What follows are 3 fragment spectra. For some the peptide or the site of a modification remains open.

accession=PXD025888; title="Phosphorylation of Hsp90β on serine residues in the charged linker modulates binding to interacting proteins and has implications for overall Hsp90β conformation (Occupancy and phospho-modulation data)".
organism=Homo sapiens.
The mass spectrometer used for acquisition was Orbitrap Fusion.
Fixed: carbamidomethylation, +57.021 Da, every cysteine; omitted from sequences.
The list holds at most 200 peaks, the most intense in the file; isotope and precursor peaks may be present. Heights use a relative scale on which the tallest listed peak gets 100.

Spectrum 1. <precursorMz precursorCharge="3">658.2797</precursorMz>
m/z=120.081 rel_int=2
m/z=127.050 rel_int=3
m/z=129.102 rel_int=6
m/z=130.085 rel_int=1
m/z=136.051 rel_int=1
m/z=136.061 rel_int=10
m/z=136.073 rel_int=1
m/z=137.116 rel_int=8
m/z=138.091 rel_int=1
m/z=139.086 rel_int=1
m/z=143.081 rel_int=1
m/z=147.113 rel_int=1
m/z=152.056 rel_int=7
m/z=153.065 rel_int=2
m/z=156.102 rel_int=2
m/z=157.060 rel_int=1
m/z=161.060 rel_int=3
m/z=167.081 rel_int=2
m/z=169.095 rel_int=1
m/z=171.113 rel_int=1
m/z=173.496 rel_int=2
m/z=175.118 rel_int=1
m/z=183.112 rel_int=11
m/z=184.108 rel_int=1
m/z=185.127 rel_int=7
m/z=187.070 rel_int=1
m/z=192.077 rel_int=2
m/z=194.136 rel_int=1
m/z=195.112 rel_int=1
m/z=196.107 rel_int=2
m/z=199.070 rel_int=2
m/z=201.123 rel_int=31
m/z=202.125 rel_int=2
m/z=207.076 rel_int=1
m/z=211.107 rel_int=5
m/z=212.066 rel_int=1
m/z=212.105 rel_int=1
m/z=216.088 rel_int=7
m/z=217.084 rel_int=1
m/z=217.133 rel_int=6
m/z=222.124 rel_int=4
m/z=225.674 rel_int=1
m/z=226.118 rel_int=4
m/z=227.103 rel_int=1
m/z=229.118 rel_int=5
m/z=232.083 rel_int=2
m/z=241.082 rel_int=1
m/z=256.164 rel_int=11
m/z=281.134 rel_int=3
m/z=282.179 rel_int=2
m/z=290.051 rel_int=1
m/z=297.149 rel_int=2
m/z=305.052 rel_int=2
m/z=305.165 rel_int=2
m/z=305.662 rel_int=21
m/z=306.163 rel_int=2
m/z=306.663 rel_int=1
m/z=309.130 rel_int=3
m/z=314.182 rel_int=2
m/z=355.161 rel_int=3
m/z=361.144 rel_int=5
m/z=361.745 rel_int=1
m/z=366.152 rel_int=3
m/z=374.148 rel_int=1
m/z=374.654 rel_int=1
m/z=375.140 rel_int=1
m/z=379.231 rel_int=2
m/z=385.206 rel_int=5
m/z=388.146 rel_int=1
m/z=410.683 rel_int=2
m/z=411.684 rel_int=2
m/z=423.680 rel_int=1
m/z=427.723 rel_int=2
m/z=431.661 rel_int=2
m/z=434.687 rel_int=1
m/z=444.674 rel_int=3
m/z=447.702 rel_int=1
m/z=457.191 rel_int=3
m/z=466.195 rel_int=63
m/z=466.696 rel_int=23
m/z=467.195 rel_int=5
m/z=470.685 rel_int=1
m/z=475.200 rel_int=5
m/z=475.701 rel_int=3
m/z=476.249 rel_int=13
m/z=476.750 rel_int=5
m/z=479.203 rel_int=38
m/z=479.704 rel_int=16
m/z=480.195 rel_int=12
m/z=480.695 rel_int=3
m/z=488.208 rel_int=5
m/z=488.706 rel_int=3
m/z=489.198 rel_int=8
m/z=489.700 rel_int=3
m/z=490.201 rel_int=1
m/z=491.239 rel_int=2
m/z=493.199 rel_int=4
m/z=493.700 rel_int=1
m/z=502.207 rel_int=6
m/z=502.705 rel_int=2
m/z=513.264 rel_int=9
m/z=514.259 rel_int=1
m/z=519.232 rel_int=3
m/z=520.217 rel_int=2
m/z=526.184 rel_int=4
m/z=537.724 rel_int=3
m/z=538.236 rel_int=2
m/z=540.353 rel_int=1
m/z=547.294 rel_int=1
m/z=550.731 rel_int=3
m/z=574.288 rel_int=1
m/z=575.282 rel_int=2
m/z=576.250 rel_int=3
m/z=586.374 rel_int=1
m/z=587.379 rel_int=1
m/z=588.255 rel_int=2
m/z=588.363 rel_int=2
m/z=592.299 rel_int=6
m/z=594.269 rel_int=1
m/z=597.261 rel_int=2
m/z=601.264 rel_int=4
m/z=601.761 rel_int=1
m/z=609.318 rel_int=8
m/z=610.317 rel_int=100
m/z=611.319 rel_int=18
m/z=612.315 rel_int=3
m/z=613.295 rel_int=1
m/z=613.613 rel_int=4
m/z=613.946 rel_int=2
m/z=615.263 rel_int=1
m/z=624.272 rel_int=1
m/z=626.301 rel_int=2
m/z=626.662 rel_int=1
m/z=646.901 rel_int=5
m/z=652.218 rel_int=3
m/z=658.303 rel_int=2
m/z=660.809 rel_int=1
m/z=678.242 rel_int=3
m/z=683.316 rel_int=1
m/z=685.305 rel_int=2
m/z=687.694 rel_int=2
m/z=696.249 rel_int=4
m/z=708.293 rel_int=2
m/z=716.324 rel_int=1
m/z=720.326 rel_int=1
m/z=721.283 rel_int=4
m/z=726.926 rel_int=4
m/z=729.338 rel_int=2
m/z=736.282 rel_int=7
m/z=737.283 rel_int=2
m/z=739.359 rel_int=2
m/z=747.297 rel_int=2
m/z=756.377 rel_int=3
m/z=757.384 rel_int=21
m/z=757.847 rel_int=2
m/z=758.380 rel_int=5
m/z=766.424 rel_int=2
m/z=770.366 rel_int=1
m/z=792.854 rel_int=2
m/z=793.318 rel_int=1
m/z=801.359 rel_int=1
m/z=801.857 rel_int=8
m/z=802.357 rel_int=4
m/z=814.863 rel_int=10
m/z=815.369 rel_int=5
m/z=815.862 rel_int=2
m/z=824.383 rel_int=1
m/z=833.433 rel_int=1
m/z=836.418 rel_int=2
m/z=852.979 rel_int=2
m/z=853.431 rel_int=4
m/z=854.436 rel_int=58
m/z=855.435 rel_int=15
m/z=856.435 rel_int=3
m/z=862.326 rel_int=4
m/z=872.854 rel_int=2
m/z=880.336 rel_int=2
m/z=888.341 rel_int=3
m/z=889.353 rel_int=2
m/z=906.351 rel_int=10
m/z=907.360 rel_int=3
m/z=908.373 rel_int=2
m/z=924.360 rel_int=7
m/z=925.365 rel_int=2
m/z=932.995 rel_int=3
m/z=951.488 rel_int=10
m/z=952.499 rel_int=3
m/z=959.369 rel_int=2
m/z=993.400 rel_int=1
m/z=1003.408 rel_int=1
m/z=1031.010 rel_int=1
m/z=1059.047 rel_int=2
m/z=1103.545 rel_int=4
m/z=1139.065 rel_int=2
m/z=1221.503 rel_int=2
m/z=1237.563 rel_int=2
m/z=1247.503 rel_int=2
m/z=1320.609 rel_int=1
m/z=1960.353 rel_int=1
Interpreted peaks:
- y1 +R[Label:13C(6)15N(4)], 185.127
- y2 +A, 256.164
- y3 +E, 385.206
- y4 +Q, 513.264
- y5 +P, 610.317
- y5²⁺, 305.662
- y6 +F, 757.384
- y7 +P, 854.436
- y7²⁺, 427.723
- y8 +P, 951.488
- y8²⁺, 476.249
- y16²⁺, 872.854
- y17³⁺ +V, 615.263
- b2 +EV, 229.118
- y5-NH3²⁺, 297.149
- y10-H2O²⁺, 601.264
- b2-H2O, 211.107
- b6-H2O, 519.232
- b7-H2O, 576.250
- b8-H2O, 736.282
- b10-H3PO4, 924.360
- a2, 201.123
- internal PP, 195.112
- internal PQ, 226.118
- internal GGGH, 309.130
- internal PQE, 355.161
- imm. F, 120.081
- a2 isotope, 202.125
- y5²⁺ isotope, 306.163
- y5²⁺ 2nd isotope, 306.663
- y8²⁺ isotope, 476.750
- y4 isotope, 514.259
- y10-H2O²⁺ isotope, 601.761
- y5 isotope, 611.319
- y5 2nd isotope, 612.315
- b8-H2O isotope, 737.283
- y6 isotope, 758.380
- y7 isotope, 855.435
- y7 2nd isotope, 856.435
- b10-H3PO4 isotope, 925.365
- y8 isotope, 952.499
Peptide call: EVGGGHGCTS[Phospho]PPFPQEAR[Label:13C(6)15N(4)] (confidence 80%); alternatively EVGGGHGCT[Phospho]SPPFPQEAR[Label:13C(6)15N(4)] (confidence 20%)
Protein's organism: Homo sapiens

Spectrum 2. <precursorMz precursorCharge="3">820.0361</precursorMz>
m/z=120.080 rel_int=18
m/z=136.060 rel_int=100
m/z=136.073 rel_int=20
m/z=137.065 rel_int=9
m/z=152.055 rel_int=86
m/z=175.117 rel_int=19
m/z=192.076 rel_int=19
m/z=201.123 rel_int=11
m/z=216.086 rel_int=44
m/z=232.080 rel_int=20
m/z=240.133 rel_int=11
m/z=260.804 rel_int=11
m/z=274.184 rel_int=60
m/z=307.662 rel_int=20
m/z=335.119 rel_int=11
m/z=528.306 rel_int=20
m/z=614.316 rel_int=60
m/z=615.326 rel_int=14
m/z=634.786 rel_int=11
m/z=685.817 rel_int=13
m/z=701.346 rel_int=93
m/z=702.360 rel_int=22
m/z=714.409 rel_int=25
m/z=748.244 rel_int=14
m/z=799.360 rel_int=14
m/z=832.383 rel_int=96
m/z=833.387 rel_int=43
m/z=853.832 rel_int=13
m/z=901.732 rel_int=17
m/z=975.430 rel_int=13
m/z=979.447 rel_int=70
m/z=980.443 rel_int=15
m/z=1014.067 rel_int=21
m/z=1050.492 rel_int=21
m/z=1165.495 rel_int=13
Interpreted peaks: none
Peptide call: none found

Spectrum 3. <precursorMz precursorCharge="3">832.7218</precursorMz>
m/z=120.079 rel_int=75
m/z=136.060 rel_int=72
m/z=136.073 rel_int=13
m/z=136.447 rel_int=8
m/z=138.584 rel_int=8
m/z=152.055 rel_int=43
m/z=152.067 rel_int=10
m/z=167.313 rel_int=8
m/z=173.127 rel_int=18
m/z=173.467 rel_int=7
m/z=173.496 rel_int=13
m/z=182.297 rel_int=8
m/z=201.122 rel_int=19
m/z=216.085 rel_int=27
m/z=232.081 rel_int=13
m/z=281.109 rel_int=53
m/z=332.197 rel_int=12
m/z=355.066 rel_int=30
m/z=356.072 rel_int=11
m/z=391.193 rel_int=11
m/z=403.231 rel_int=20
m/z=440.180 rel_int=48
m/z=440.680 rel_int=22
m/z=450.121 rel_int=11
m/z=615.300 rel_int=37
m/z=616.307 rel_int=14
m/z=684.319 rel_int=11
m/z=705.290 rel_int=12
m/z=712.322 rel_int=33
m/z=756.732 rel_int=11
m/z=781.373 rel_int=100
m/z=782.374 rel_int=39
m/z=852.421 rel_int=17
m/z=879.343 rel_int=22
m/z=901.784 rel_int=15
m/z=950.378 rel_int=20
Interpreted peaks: none
Peptide call: unknown